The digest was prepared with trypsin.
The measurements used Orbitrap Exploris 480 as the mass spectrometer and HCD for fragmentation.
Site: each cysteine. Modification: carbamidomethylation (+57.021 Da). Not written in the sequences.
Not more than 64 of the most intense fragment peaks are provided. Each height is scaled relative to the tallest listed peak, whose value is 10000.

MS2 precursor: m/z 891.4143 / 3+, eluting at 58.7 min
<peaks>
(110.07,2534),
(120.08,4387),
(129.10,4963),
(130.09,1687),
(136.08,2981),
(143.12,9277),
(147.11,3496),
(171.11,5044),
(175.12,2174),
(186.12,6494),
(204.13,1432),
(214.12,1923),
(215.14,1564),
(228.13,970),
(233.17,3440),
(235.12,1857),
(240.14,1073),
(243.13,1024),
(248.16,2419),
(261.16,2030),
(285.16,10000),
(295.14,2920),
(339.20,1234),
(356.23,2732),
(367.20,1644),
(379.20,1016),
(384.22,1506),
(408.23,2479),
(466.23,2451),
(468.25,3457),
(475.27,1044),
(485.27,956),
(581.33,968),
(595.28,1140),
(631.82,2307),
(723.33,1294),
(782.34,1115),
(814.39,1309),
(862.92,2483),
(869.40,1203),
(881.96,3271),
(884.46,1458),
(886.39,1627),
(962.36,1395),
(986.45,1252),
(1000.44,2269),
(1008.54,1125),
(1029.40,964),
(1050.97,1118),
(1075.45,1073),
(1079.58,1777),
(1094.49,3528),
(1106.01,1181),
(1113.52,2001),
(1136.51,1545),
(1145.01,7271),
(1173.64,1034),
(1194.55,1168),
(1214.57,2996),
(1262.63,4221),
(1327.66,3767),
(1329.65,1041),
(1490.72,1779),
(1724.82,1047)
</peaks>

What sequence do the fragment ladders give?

Charge 3+ and m/z 891.4143 put the neutral mass of the precursor at 2671.221 Da.

y series | from C-terminus | start H2O + H+ (19.018):
y1 147.11: +128.09 = K
y2 248.16: +101.05 = T
y3 379.20: +131.04 = M
y4 466.23: +87.03 = S
y5 595.28: +129.05 = E
y6 723.33: +128.05 = Q
y7 886.39: +163.06 = Y
y8 1000.44: +114.05 = N
y9 1113.52: +113.08 = L/I
y10 1214.57: +101.05 = T
y11 1327.66: +113.09 = L/I
y12 1490.72: +163.06 = Y
y14 1724.82: +234.10 = a mass that would fit A + Y, or F + S, or H + P
The last y ion falls 947.41 short of MH+, which corresponds to a gap (residues unknown)

The b series is read from the N-terminus and starts from a proton (1.007):
b2 171.11: +170.10 = a mass that would fit A + V, or G + L/I
b3 285.16: +114.05 = N
b4 384.22: +99.06 = V
b5 485.27: +101.05 = T

b 485.27 plus y 1724.82 differs from the neutral mass plus two protons by 463.15 = a gap (residues unknown)

Putting the steps together: [170.10 Da]NVT[463.15 Da][234.10 Da]YLTLNYQESMTK. This is not a full sequence. Read L as L or I.

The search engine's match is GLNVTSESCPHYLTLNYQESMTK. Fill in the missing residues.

GL weighs 170.106, for the gap of 170.10.
SESC[Carbamidomethyl] weighs 463.137, for the gap of 463.15.
PH weighs 234.112, for the gap of 234.10.
Total: 2671.226 Da calculated, 2671.221 Da from the precursor.

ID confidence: 99%
Fragment matches:
147.11  y1
248.16  y2
379.20  y3
466.23  y4
595.28  y5
723.33  y6
886.39  y7
1000.44  y8
1113.52  y9
1214.57  y10
1327.66  y11
1490.72  y12
814.39  y13++
1724.82  y14
862.92  y14++
986.45  y16++
1050.97  y17++
1094.49  y18++
1145.01  y19++
1194.55  y20++
171.11  b2
285.16  b3
384.22  b4
485.27  b5
129.10  y1-H2O
130.09  y1-NH3
1136.51  y19-NH3++
367.20  b4-NH3
468.25  b5-NH3
143.12  a2
356.23  a4
186.12  int. NV-CO
214.12  int. NV
215.14  int. LT
228.13  int. LN
235.12  int. PH
110.07  immonium H
136.08  immonium Y